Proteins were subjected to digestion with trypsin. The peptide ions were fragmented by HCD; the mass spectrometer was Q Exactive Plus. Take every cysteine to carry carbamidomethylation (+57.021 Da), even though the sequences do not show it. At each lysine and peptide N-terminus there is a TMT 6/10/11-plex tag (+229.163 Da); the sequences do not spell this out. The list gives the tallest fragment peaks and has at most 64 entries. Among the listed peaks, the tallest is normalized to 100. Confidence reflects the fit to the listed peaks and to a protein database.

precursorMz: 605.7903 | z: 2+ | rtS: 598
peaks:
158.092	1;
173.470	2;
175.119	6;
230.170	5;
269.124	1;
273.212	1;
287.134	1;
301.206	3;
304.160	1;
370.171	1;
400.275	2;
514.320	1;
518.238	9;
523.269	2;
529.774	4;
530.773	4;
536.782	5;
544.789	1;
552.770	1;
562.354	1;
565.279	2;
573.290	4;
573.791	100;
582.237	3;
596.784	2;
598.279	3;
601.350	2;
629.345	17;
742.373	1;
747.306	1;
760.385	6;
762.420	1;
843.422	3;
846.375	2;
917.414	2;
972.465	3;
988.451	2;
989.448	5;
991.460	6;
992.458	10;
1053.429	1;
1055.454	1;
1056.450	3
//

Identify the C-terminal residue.
That is arginine (R).

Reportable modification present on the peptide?
Yes (oxidation on M6).

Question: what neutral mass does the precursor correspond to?
Subtract 1.00728 from the m/z and multiply the result by 2: 1209.566 Da.

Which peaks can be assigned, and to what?
* 175.12 = y1
* 304.16 = y2
* 582.24 = y4
* 301.21 = b1
* 400.28 = b2
* 514.32 = b3
* 629.35 = b4
* 760.39 = b5
* 158.09 = y1-NH3
* 287.13 = y2-NH3
* 518.24 = y4-CH4SO
* 747.31 = y6-CH4SO
* 846.38 = y7-CH4SO
* 742.37 = b5-H2O
* 843.42 = b6-CH4SO
* 972.47 = b7-CH4SO
* 273.21 = a1
* 601.35 = a4
* 573.79 = parent-CH4SO++
* 596.78 = parent-H2O++
* 230.17 = tag ion

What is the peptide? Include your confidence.
1) AVNDMM[Oxidation]ER 95%

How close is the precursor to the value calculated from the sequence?
The deviation from the calculated m/z of 605.7915 is -2.0 ppm.